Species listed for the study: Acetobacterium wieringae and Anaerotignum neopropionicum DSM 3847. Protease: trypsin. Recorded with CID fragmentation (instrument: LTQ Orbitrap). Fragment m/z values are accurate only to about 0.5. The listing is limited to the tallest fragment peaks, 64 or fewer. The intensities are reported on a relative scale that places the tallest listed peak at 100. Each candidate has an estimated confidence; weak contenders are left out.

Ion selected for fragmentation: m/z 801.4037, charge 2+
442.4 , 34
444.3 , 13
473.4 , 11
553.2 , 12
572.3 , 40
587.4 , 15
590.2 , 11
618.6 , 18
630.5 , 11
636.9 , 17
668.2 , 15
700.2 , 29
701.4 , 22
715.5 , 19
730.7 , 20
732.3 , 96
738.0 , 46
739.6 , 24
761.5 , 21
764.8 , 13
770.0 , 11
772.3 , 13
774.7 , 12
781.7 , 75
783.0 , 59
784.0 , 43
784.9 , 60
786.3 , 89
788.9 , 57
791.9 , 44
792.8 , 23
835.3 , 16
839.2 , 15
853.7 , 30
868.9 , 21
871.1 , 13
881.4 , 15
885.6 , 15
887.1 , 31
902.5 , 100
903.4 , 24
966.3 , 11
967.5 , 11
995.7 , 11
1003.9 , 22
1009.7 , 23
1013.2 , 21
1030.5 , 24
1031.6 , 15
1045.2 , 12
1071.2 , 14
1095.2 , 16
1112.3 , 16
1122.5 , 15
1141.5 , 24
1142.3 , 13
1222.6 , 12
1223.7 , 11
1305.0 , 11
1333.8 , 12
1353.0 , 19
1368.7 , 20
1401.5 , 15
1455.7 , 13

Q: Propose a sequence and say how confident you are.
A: LSNEQQVANQQQSK
Estimated probability: 0.99

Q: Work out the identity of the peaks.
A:
ion	m/z
y6	732.3
y8	902.5
y9	1030.5
y12	1401.5
y12 2+	701.4
b5	572.3
b12	1368.7
b13	1455.7
y7-NH3	786.3
y10-NH3	1141.5
b11-H2O	1222.6
parent-H2O 2+	791.9
y8 13C	903.4
y9 13C	1031.6
b11-H2O 13C	1223.7

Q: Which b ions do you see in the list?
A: b5, b12 and b13.

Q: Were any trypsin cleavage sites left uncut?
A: None present.